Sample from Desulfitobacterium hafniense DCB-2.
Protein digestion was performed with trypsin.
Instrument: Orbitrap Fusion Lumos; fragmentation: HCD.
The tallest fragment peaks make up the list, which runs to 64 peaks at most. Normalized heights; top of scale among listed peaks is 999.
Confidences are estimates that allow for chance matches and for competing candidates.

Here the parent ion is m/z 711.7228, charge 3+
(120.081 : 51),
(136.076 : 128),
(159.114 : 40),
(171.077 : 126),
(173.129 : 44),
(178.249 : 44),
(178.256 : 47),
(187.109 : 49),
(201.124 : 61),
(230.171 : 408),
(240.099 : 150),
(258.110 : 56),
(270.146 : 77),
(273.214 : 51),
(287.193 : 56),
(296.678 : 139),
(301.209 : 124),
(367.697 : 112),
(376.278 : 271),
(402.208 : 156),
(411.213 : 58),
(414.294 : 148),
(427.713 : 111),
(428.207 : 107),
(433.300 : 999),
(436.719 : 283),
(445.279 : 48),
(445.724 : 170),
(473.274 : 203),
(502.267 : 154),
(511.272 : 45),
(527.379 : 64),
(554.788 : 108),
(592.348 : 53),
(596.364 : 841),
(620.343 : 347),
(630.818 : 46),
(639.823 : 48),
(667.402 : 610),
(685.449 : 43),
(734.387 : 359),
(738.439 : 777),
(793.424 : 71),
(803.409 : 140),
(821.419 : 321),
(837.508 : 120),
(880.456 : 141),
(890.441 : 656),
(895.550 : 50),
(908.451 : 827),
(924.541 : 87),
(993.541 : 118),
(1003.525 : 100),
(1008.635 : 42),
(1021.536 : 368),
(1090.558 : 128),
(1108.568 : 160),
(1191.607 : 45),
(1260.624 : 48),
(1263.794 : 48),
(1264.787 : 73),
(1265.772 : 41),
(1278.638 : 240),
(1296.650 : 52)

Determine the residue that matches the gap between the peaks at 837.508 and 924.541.
They sit 87.033 apart, and that matches serine (S) (residue mass 87.032).

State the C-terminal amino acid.
Lysine [K].

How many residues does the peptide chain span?
16 residues.

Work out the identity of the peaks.
376.278 [y1 +K(tmt)], 433.300 [y2 +G], 596.364 [y3 +Y], 667.402 [y4 +A], 738.439 [y5 +A], 837.508 [y6 +V], 924.541 [y7 +S], 287.193 [b1 +(tmt)-G], 473.274 [b2 +W], 620.343 [b3 +F], 734.387 [b4 +N], 821.419 [b5 +S], 908.451 [b6 +S], 1021.536 [b7 +L], 1108.568 [b8 +S], 1296.650 [b10 +TS], 803.409 [b5-H2O], 890.441 [b6-H2O], 1003.525 [b7-H2O], 1090.558 [b8-H2O], 1191.607 [b9-H2O], 1278.638 [b10-H2O], 445.279 [a2], 592.348 [a3], 793.424 [a5], 880.456 [a6], 993.541 [a7], 159.114 [SV-CO internal], 173.129 [SL-CO internal], 187.109 [SV internal], 201.124 [SL internal], 120.081 [Imm-F], 136.076 [Imm-Y], 230.171 [intact tag]

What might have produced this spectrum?
(tmt)-GWFNSSLSTSVAAYGK(tmt) - near certain

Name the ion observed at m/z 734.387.
m/z 734.387 represents b4, namely the first 4 residues (GWFN), charge 1+.

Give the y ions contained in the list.
y1, y2, y3, y4, y5, y6 and y7.